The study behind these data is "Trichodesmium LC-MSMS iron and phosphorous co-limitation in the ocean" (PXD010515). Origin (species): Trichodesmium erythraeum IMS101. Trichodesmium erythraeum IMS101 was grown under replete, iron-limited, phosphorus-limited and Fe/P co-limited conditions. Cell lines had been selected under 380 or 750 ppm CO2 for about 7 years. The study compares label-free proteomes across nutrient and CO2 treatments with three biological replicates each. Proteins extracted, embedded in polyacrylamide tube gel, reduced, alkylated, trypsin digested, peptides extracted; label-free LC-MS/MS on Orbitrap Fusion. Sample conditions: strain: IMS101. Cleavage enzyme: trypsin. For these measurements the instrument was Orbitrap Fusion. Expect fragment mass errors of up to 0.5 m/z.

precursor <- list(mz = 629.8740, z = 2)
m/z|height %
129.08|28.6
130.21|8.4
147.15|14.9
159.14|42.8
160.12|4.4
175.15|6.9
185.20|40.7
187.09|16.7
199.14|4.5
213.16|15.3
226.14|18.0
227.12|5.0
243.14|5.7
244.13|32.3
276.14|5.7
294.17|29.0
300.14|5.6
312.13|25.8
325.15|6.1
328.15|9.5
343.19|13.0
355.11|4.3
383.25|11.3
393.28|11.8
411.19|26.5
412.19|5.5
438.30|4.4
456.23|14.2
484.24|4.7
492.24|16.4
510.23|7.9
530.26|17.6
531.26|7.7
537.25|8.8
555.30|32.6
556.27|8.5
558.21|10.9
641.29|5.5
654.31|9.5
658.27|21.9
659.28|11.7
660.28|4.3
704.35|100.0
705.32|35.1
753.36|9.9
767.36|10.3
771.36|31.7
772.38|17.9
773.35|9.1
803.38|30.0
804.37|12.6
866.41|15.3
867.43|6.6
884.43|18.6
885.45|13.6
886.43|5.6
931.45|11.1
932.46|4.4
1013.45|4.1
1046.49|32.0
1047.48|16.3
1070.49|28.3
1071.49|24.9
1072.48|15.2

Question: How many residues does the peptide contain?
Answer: 11 residues long.

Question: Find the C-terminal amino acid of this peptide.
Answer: Lysine (K).

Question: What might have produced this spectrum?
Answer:
  VIDKVPDVVFK (very strong)

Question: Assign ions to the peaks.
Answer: 129.08 = y1-H2O; 147.15 = y1; 185.20 = a2; 213.16 = b2; 276.14 = y2-H2O; 294.17 = y2; 300.14 = a3; 328.15 = b3; 393.28 = y3; 438.30 = b4-H2O; 456.23 = b4; 492.24 = y4; 537.25 = b5-H2O; 555.30 = b5; 556.27 = b5+i; 704.35 = y6; 705.32 = y6+i; 767.36 = b7; 803.38 = y7; 804.37 = y7+i; 866.41 = b8; 867.43 = b8+i; 931.45 = y8; 932.46 = y8+i; 1046.49 = y9; 1047.48 = y9+i

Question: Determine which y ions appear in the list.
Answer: y1, y2, y3, y4, y6, y7, y8 and y9.